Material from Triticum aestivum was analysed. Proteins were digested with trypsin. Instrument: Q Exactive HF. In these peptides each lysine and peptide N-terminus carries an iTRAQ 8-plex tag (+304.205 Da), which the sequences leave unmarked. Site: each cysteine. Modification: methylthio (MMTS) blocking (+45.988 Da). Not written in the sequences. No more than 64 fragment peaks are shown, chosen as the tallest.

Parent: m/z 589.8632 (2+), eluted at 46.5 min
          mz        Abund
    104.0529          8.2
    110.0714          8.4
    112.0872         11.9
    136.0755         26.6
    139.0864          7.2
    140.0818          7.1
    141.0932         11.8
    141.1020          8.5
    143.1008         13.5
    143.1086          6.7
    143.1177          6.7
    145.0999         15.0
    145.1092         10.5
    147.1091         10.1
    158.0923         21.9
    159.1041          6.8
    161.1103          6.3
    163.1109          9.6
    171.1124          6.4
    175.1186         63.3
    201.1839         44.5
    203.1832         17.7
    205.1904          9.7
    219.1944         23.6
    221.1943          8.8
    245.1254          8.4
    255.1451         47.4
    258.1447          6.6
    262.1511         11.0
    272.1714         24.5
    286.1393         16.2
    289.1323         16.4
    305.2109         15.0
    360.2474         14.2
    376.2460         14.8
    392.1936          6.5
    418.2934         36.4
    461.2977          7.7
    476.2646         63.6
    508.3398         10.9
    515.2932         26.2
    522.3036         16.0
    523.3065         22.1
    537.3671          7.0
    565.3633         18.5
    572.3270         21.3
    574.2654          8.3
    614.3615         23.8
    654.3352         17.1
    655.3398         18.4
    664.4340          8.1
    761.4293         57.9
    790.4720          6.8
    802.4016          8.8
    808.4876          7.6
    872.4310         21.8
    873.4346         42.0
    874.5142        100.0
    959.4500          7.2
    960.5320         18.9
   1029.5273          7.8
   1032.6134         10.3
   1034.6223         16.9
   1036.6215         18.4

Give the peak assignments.
175.1186 is y1 | 272.1714 is y2 | 515.2932 is y5 | 614.3615 is y6 | 761.4293 is y7 | 418.2934 is b1 | 565.3633 is b2 | 664.4340 is b3 | 808.4876 is b5 | 158.0923 is y1-NH3 | 255.1451 is y2-NH3 | 790.4720 is b5-H2O | 537.3671 is a2 | 112.0872 is immonium R-NH3 | 305.2109 is intact tag

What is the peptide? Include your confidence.
LFVGSVPR
Confidence: 99%
Lower-ranked matches: none close

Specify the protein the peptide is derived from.
Flowering time control protein FCA (A0A3B6KF76), residues 126 to 133; the same sequence is also encoded elsewhere (other genes: 4).

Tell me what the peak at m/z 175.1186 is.
m/z 175.1186 = y1; the last residue (R), charge 1+.

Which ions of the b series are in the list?
b1, b2, b3 and b5.